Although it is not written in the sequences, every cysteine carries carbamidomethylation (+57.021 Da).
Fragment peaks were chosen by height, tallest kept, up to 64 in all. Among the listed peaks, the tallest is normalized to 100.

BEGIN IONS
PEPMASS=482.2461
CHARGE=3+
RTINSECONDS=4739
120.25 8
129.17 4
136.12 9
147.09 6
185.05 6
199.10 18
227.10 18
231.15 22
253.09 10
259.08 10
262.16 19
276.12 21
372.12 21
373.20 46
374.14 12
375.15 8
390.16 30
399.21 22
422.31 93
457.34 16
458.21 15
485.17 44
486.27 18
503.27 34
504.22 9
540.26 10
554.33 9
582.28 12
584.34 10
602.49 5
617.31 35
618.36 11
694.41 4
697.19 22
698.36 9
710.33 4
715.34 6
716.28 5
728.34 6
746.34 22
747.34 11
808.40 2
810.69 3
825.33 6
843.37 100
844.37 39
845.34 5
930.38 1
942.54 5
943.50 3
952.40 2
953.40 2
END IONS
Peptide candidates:
#1 QFNLVPEFAHDK	99%
Mods: none | Calculated mass: 1443.7147 Da | Error: +1.2 ppm | Explained intensity: 70% | Bonds covered: 9 of 11 | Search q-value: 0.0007 | Neutral mass: 1443.716 Da | Specificity: one end was not made by the enzyme | Order taken from the database: Q1-F2, F8-A9
Matched peaks: 843.37 is y_7+; 422.31 is y_7++; 373.20 is b_3-NH3+ or y_6++; 485.17 is b_4-H2O+; 844.37 is y_7+ 13C; 617.31 is y_5+; 503.27 is b_4+; 390.16 is b_3+; 746.34 is y_6+; 399.21 is y_3+; 372.12 is b_3-H2O+; 276.12 is b_2+; 262.16 is y_2+; 618.36 is y_5+ 13C; 747.34 is y_6+ 13C; 259.08 is b_2-NH3+; 584.34 is b_5-H2O+; 504.22 is b_4+ 13C; 825.33 is y_7-H2O+; 147.09 is y_1+; 728.34 is y_6-H2O+; 602.49 is b_5+; 942.54 is y_8+; 129.17 is y_1-H2O+; 943.50 is y_8+ 13C

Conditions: Source species: Danio rerio. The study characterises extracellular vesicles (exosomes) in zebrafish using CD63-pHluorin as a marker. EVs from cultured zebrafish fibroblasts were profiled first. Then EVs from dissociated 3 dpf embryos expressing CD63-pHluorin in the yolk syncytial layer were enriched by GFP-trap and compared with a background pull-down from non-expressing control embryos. Experimental condition: material: extracellular vesicles. Proteolysis: trypsin. Peptides were fragmented with HCD and the spectra were recorded on LTQ Orbitrap. Fragment tolerance: 0.5 m/z.